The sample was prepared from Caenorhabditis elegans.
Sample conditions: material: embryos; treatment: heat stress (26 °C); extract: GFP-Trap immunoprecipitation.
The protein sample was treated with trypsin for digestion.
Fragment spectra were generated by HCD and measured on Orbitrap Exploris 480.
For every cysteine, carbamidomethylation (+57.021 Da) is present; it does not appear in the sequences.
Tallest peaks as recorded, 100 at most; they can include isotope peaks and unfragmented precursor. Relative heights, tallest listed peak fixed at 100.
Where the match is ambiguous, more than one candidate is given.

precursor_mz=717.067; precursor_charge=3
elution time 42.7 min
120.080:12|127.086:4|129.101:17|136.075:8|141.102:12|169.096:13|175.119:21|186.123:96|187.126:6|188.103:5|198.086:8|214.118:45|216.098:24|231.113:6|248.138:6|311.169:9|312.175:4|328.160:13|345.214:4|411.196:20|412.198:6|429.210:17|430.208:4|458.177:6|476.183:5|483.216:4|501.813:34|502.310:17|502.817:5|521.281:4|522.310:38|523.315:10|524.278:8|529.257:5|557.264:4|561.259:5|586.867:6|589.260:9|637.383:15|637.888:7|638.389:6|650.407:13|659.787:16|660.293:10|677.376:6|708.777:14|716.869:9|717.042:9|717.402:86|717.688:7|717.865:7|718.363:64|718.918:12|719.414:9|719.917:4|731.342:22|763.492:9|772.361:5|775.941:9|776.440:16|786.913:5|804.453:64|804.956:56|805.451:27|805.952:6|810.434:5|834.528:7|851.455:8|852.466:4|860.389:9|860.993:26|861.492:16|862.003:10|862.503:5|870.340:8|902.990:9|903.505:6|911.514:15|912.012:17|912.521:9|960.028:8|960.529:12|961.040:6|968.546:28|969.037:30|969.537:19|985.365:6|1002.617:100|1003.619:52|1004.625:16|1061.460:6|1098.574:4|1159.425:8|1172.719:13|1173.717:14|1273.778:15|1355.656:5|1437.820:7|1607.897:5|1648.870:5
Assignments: 136.075 is imm(Y) | 141.102 is internal PA-CO | 169.096 is internal PA | 175.119 is y1 | 186.123 is a2 | 187.126 is a2 13C | 188.103 is internal NT-CO | 198.086 is internal NT-H2O | 214.118 is b2 | 216.098 is internal NT | 328.160 is b3 | 411.196 is b4-H2O | 412.198 is b4-H2O 13C | 429.210 is b4 | 501.813 is y9²⁺ | 502.310 is y9²⁺ 13C | 522.310 is y4 | 523.315 is y4 13C | 524.278 is b5-H2O | 586.867 is y11²⁺ | 637.383 is y12²⁺ | 637.888 is y12²⁺ 13C | 638.389 is y12²⁺ 13C2 | 650.407 is y5 | 718.918 is y13²⁺ | 719.414 is y13²⁺ 13C | 719.917 is y13²⁺ 13C2 | 763.492 is y6 | 775.941 is y14²⁺ | 776.440 is y14²⁺ 13C | 804.453 is y15²⁺ | 804.956 is y15²⁺ 13C | 805.451 is y15²⁺ 13C2 | 805.952 is y15²⁺ 13C3 | 834.528 is y7 | 860.993 is y16²⁺ | 861.492 is y16²⁺ 13C | 911.514 is y17²⁺ | 912.012 is y17²⁺ 13C | 912.521 is y17²⁺ 13C2 | 960.028 is y18-NH3²⁺ | 960.529 is y18-NH3²⁺ 13C | 961.040 is y18-NH3²⁺ 13C2 | 968.546 is y18²⁺ | 1002.617 is y9 | 1003.619 is y9 13C | 1004.625 is y9 13C2 | 1172.719 is y11 | 1173.717 is y11 13C | 1273.778 is y12 | 1607.897 is y15
Potential peptides:
  NVNTIGNYTGLPAALKPLHR, near certain
Modifications: none | Elemental formula: C96H157N29O27 | Species: Caenorhabditis elegans | Measured neutral mass: 2148.179 Da | Residues whose order the peaks leave open: N1-V2, G10-L11, P12-A13, P17-H19